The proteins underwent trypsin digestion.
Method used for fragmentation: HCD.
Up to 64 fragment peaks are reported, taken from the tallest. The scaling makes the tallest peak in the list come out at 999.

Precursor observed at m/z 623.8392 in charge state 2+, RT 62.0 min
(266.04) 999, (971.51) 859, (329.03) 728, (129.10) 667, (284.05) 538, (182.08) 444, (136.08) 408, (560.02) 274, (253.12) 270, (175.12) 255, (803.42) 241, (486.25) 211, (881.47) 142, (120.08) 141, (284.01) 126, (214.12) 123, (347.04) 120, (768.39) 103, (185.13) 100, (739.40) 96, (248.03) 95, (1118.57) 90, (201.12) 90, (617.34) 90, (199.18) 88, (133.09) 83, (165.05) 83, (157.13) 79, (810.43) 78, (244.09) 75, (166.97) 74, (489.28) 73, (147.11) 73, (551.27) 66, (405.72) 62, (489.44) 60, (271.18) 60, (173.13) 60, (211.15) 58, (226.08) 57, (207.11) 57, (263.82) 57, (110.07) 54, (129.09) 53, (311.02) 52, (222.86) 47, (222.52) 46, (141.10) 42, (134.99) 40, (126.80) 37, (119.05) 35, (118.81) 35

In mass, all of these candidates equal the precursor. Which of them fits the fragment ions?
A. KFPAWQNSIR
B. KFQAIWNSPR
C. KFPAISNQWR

A = KFPAWQNSIR. The counts of b and y ions that match are 7 for A, 4 for B and 5 for C.

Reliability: 99%
Assignments:
  120.08 F immonium
  175.12 y1
  271.18 y2-17
  486.25 y8^2+
  489.28 y4
  617.34 y5
  803.42 y6
  971.51 y8
  1118.57 y9